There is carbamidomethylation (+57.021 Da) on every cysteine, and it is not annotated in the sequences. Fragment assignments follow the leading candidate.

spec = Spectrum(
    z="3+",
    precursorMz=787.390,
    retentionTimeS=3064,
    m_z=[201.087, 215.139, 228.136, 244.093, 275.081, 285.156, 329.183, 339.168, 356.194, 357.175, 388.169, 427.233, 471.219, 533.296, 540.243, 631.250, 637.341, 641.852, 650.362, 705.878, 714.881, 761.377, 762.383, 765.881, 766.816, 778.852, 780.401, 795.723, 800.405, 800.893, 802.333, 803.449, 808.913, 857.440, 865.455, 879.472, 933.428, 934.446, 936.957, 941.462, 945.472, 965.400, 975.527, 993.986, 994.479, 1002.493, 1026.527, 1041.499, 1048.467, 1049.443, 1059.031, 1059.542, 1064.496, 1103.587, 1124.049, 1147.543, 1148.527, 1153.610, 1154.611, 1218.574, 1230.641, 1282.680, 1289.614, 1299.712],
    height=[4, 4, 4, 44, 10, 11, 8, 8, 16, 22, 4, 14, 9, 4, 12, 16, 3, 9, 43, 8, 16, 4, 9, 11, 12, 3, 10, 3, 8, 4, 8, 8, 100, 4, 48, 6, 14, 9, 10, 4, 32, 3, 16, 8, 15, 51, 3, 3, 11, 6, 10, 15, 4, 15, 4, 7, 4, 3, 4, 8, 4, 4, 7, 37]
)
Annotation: y7 = 803.449, y9 = 975.527, y10 = 1103.587, y12 = 1299.712, y12++ = 650.362, y13++ = 714.881, y14++ = 780.401, y15++ = 808.913, y16++ = 865.455, y17++ = 945.472, y18++ = 1002.493, y19++ = 1059.031, b2 = 244.093, b3 = 357.175, b4 = 471.219, b5 = 631.250, y12-NH3 = 1282.680, y12-NH3++ = 641.852, y13-H2O++ = 705.878, y15-NH3++ = 800.405, y17-NH3++ = 936.957, y18-NH3++ = 993.986, b3-H2O = 339.168, a3 = 329.183, internal-LN = 228.136, internal-NC = 275.081, y18-NH3++ isotope = 994.479, y19++ isotope = 1059.542
Top candidate: [Carbamyl]-AELNCLGMEPVQTANSRNGKK (almost certain, 99%)
Molecular formula: C95H162N32O34S2
From protein: Chromodomain-helicase-DNA-binding protein 8 (CHD8, Q9HCK8)
Position in protein: 2374-2394
Precursor neutral mass: 2359.148 Da

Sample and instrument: Sample: Homo sapiens. Sample conditions: strain: U2OS; treatment: hydroxyurea; time: 2 h; extract: His10-SUMO-2 conjugate purification (denaturing). Proteins were subjected to digestion with trypsin. Fragmentation used: HCD.